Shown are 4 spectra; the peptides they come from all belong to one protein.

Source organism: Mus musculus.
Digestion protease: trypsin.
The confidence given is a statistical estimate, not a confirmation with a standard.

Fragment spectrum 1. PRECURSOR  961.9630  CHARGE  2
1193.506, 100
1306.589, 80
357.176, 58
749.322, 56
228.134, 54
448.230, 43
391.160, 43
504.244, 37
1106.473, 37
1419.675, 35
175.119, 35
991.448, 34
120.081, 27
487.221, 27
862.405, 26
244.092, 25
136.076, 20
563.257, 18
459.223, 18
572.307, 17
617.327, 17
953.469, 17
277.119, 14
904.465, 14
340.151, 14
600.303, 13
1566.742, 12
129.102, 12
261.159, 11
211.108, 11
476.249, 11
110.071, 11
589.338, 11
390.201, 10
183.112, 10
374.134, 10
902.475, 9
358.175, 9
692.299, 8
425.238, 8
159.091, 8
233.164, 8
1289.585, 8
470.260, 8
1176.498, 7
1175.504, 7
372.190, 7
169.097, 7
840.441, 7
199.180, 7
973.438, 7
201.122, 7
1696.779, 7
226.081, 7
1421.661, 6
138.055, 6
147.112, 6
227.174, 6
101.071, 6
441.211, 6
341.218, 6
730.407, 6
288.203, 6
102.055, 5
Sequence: LNEFLLSDEIGEDSWR
Match confidence: confident, 99%
Also possible: -
Peak annotations:
1193.506: y(10)
1306.589: y(11)
357.176: b(3)
749.322: y(6)
228.134: b(2)
448.230: y(3)
391.160: internal-NEF
504.244: b(4)
1106.473: y(9)
1419.675: y(12)
175.119: y(1)
991.448: y(8)
120.081: imm F
487.221: b(4)-NH3
862.405: y(7)
244.092: internal-NE
563.257: y(4)
617.327: b(5)
277.119: internal-EF
340.151: b(3)-NH3
600.303: b(5)-NH3
1566.742: y(13)
261.159: internal-FL
211.108: b(2)-NH3
476.249: a(4)
589.338: a(5)
390.201: internal-EFL
183.112: internal-LS-H2O
692.299: y(5)
159.091: imm W
233.164: internal-FL-CO
1176.498: y(10)-H2O iso1
1175.504: y(10)-H2O
372.190: internal-EFL-H2O
199.180: internal-LL-CO
973.438: y(8)-H2O
201.122: internal-LS
226.081: internal-NE-H2O
227.174: internal-LL
730.407: b(6)
102.055: imm E

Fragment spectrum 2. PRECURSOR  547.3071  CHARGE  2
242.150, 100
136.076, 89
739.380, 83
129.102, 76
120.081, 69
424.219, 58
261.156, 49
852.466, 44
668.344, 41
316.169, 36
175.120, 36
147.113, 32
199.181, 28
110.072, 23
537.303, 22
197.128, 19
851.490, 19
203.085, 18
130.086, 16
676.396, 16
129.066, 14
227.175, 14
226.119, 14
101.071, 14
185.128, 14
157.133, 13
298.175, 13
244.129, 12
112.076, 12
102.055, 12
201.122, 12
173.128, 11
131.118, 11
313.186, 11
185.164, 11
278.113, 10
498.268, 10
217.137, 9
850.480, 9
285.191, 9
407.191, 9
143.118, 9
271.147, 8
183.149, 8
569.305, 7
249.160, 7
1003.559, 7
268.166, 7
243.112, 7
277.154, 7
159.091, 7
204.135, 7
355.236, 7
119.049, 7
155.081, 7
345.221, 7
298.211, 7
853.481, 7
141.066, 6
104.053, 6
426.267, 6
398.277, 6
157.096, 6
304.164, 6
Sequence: GALLAMIYNK
Match confidence: confident, 99%
Also possible: -
Peak annotations:
242.150: b(3)
136.076: imm Y
739.380: y(6)
129.102: y(1)-H2O
424.219: y(3)
261.156: y(2)
852.466: y(7)
668.344: y(5)
316.169: internal-LAM
147.113: y(1)
199.181: internal-LL-CO
537.303: y(4)
203.085: internal-AM
130.086: y(1)-NH3
129.066: b(2)
227.175: internal-LL
101.071: a(2)
185.128: internal-AL
157.133: internal-AL-CO
244.129: y(2)-NH3
278.113: internal-YN
407.191: y(3)-NH3
249.160: internal-IY-CO
277.154: internal-IY
355.236: b(4)
298.211: internal-ALL
104.053: imm M
426.267: b(5)
398.277: a(5)

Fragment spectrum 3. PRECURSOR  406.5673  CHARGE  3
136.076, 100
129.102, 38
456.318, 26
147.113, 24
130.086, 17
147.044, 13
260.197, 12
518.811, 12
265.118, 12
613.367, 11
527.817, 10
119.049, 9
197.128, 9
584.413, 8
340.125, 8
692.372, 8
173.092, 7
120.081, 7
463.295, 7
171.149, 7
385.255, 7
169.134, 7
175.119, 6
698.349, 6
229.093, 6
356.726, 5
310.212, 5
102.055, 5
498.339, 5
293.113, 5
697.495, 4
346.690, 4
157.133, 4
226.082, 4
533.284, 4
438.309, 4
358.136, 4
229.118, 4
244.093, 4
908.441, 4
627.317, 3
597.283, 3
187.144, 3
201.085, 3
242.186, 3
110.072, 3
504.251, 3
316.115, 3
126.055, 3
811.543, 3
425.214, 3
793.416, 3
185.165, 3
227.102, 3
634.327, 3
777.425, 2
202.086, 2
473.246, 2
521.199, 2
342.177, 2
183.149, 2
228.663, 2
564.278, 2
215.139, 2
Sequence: YENNLKPVLK
Match confidence: confident, 99%
Also possible: -
Peak annotations:
136.076: imm Y
129.102: y(1)-H2O
456.318: y(4)
147.113: y(1)
130.086: y(1)-NH3
260.197: y(2)
518.811: y(9)-H2O^2+
265.118: a(2)
527.817: y(9)^2+
197.128: internal-PV
584.413: y(5)
340.125: internal-ENN-H2O
463.295: y(8)^2+
169.134: internal-PV-CO
229.093: internal-NN
310.212: internal-PVL
102.055: imm E
293.113: b(2)
697.495: y(6)
226.082: internal-EN-H2O
438.309: y(4)-H2O
358.136: internal-ENN
244.093: internal-EN
242.186: y(2)-H2O
811.543: y(7)
521.199: b(4)
342.177: internal-NNL
228.663: y(4)^2+

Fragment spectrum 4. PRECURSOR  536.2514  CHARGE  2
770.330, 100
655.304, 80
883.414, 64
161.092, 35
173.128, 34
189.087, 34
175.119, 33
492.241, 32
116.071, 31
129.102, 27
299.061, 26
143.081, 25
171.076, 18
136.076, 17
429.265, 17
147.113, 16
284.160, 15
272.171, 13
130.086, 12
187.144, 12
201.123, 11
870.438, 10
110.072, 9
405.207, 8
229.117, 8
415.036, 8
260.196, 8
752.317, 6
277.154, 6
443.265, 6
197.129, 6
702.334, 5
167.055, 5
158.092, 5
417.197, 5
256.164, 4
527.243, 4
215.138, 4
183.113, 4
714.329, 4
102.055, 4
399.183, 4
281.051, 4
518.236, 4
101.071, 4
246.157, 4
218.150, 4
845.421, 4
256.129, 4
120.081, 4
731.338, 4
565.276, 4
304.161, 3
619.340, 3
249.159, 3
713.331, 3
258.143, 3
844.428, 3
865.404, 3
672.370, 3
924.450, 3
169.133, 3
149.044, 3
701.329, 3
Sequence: STLDYSTER
Match confidence: confident, 99%
Also possible: -
Peak annotations:
770.330: y(6)
655.304: y(5)
883.414: y(7)
161.092: a(2)
189.087: b(2)
175.119: y(1)
492.241: y(4)
171.076: b(2)-H2O
136.076: imm Y
284.160: b(3)-H2O
187.144: internal-TL-CO
201.123: internal-LD-CO
405.207: y(3)
229.117: internal-LD
752.317: y(6)-H2O
197.129: internal-TL-H2O
158.092: y(1)-NH3
417.197: b(4)
527.243: p-H2O^2+
215.138: internal-TL
102.055: imm E
399.183: b(4)-H2O
304.161: y(2)
865.404: y(7)-H2O

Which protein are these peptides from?
ATP-binding cassette sub-family C member 9 (Abcc9, P70170).